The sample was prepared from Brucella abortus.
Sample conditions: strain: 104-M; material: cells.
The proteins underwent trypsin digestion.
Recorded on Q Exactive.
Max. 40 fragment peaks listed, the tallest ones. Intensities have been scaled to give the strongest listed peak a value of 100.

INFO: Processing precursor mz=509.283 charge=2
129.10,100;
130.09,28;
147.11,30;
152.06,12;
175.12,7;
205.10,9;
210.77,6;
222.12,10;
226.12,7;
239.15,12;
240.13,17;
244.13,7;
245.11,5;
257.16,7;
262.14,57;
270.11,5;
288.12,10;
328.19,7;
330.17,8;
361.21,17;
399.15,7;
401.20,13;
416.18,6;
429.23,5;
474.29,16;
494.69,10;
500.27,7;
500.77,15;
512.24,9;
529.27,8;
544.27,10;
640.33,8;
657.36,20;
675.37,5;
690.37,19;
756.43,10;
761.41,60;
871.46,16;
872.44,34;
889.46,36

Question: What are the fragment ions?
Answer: 129.10 y_1-18; 761.41 y_7; 262.14 y_2; 889.46 y_8; 872.44 y_8-17; 147.11 y_1; 130.09 y_1-17; 657.36 b_6; 690.37 y_6; 361.21 y_3; 240.13 b_2-17; 474.29 y_4; 871.46 b_8; 500.77 precursor-17^2; 401.20 ASEL internal; 239.15 b_2-18; 544.27 b_5; 756.43 b_7; 288.12 ASE internal; 330.17 SEL internal; 640.33 b_6-17; 244.13 y_2-18; 500.27 precursor-18^2; 328.19 b_3; 257.16 b_2; 416.18 QASE internal; 245.11 y_2-17; 270.11 ASE-18 internal; 429.23 SELV internal

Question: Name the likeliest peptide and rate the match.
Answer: KQASELVDK
How sure: 99%
Alternatives: none

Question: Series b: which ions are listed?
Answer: b2, b3, b5, b6, b7 and b8.

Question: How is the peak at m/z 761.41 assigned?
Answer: The peak at m/z 761.41 is the ion y_7, which here means the last 7 residues (ASELVDK), charge 1+.

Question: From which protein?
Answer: Iron compound ABC transporter, periplasmic iron compound-binding protein, hypothetical (BruAb2_0530, Q578I6), residues 326 to 334.

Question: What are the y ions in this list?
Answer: y1, y2, y3, y4, y6, y7 and y8.